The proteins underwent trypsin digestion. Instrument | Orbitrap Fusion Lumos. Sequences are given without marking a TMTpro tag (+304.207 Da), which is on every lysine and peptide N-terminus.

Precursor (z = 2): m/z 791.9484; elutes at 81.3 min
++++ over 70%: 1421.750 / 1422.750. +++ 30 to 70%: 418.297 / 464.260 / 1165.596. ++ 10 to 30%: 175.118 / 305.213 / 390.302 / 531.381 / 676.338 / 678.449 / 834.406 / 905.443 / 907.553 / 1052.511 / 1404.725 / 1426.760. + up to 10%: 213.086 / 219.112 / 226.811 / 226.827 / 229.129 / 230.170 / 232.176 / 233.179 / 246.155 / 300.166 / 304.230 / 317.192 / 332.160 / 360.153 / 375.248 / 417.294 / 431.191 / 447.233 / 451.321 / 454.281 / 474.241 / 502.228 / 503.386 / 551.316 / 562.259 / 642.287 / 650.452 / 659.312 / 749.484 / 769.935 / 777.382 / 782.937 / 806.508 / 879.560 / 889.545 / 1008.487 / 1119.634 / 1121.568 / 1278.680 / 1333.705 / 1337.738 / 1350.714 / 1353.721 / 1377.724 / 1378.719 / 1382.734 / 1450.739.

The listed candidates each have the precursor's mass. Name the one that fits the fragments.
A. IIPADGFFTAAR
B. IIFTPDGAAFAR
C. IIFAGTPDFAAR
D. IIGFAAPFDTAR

Best fit: C
b and y ion matches: 8 for A, 11 for B, 18 for C and 9 for D.

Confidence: near certain, 99%
Fragment matches:
ion	m/z
y1	175.118
int PD	213.086
int FA	219.112
y2-NH3	229.129
y2	246.155
y3-NH3	300.166
cleaved tag	305.213
y3	317.192
int PDF	360.153
a1	390.302
b1	418.297
int PDFA	431.191
y4-NH3	447.233
y4	464.260
int PDFAA	502.228
a2	503.386
b2	531.381
y5-NH3	562.259
a3	650.452
y6-NH3	659.312
y6	676.338
b3	678.449
b4	749.484
y7	777.382
precursor-H2O 2+	782.937
b5	806.508
y8	834.406
a6	879.560
b6-H2O	889.545
y9	905.443
b6	907.553
y10	1052.511
b8	1119.634
y11	1165.596
b10	1337.738